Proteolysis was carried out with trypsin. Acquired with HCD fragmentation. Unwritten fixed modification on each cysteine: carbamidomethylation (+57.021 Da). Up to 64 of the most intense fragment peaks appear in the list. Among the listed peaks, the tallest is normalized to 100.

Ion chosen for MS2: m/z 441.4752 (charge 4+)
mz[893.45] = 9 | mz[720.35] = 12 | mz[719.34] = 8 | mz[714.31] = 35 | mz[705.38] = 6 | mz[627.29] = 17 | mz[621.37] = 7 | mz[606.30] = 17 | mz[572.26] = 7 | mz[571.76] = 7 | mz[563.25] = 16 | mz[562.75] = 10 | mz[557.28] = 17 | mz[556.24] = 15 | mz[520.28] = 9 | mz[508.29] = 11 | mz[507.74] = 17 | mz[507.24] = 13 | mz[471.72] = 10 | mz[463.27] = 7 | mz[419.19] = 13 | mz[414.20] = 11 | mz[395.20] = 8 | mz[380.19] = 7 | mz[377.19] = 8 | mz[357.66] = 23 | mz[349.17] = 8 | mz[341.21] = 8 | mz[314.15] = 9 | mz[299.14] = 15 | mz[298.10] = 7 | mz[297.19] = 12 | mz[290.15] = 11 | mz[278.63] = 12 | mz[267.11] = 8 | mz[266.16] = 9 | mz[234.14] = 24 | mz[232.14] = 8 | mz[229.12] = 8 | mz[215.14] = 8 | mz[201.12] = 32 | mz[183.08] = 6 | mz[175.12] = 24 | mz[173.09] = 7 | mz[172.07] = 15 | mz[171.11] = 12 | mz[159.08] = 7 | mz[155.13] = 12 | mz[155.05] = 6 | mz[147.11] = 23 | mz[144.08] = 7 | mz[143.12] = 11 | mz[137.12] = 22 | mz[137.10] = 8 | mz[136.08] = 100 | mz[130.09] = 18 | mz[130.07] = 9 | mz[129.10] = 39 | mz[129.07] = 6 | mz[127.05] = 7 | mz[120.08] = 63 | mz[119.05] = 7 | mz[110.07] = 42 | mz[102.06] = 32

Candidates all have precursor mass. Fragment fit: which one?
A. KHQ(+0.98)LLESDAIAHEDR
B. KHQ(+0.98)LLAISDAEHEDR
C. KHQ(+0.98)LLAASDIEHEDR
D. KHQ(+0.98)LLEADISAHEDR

D. For the b and y ions, the match counts are 13 for A, 10 for B, 10 for C and 17 for D.

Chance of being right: 0.99
What each peak is: {"102.06": "immonium E", "110.07": "immonium H", "175.12": "y1", "266.16": "b2", "278.63": "y4++", "290.15": "y2", "314.15": "y5++", "357.66": "y6++", "377.19": "b3-H2O", "380.19": "internal-HQ(+0.98)L", "395.20": "b3", "414.20": "y7++", "419.19": "y3", "471.72": "y8++", "507.24": "y9++", "508.29": "b4", "556.24": "y4", "562.75": "y10-H2O++", "563.25": "y10-NH3++", "571.76": "y10++", "572.26": "y10++ M+1", "621.37": "b5", "627.29": "y5", "714.31": "y6"}